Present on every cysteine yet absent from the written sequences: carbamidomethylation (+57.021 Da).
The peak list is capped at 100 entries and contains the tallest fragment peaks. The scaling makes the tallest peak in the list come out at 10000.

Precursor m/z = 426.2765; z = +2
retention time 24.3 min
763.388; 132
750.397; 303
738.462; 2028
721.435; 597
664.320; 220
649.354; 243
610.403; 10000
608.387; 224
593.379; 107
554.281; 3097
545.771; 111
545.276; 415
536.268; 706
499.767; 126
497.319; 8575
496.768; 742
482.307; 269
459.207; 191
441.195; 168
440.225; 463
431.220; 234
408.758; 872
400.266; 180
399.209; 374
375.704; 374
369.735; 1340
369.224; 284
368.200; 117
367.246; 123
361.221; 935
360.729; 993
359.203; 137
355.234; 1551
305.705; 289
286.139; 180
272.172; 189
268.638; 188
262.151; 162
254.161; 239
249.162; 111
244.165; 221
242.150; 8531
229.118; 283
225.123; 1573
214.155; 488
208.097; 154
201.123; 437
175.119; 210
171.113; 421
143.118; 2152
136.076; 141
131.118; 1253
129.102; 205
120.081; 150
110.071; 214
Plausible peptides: {"IQLPRPK": "98%"}
PTMs: none
Monoisotopic mass: 850.5389 Da
Cleavages seen: 5 of 6
Observed mass: 850.538 Da
Residues the ladder does not order: P6-K7
Interpreted peaks: 129.102: y1-H2O | 214.155: a2 | 225.123: b2-NH3 | 242.150: b2 | 244.165: y2 | 249.162: y4^2+ | 254.161: internal-PR | 305.705: y5^2+ | 355.234: b3 | 361.221: y6-NH3^2+ | 367.246: internal-LPR | 369.735: y6^2+ | 400.266: y3 | 497.319: y4 | 593.379: y5-NH3 | 608.387: b5 | 610.403: y5 | 721.435: y6-NH3 | 738.462: y6

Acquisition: Sample details: run type: standard. MS2 fragmentation method: HCD. Material: synthetic peptides.